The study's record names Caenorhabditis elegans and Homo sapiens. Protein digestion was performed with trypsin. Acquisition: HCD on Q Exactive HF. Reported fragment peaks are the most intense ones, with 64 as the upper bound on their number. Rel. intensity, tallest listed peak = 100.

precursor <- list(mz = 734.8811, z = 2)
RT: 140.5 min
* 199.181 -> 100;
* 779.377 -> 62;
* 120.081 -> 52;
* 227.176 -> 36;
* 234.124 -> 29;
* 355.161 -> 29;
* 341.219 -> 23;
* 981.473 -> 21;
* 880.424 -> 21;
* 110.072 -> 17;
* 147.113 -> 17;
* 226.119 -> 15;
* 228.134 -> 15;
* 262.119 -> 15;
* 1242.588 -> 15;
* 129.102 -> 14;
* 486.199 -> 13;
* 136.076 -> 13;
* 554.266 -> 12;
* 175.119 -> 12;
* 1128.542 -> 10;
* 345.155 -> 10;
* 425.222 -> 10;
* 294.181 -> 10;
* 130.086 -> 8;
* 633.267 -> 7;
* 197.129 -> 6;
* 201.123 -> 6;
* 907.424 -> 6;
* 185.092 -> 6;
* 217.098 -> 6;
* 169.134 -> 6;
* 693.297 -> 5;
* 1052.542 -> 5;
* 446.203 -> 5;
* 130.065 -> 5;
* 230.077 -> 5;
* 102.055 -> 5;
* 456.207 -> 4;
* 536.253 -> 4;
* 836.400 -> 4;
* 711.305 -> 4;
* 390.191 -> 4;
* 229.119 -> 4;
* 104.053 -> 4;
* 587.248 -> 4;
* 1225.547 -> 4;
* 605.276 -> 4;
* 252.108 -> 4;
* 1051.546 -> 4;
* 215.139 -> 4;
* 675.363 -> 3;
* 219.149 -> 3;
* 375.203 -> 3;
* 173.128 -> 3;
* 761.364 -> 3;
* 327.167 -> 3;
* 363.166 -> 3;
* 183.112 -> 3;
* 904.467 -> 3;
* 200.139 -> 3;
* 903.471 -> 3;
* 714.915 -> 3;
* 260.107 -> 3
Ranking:
#1 LINFTTPQEMFK, firm
Mods: none | Elemental formula: C68H105N15O19S | Theoretical neutral mass: 1467.7432 Da | Mass error: +3.0 ppm | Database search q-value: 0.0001 | Protein's organism: Caenorhabditis elegans | Neutral mass: 1467.748 Da
Assignments: 199.181 = a2; 779.377 = y6; 120.081 = immonium F; 227.176 = b2; 234.124 = int NF-CO; 355.161 = int PQE; 341.219 = b3; 981.473 = y8; 880.424 = y7; 147.113 = y1; 226.119 = int PQ; 228.134 = int IN; 262.119 = int NF; 1242.588 = y10; 129.102 = y1-H2O; 486.199 = int PQEM; 554.266 = y4; 1128.542 = y9; 345.155 = int NFT-H2O; 425.222 = y3; 294.181 = y2; 130.086 = y1-NH3; 633.267 = int PQEMF; 102.055 = immonium E; 456.207 = int TPQE; 536.253 = y4-H2O; 390.191 = y6++; 104.053 = immonium M; 1225.547 = y10-NH3; 375.203 = int INF; 761.364 = y6-H2O; 327.167 = int TPQ; 363.166 = int NFT; 200.139 = int IN-CO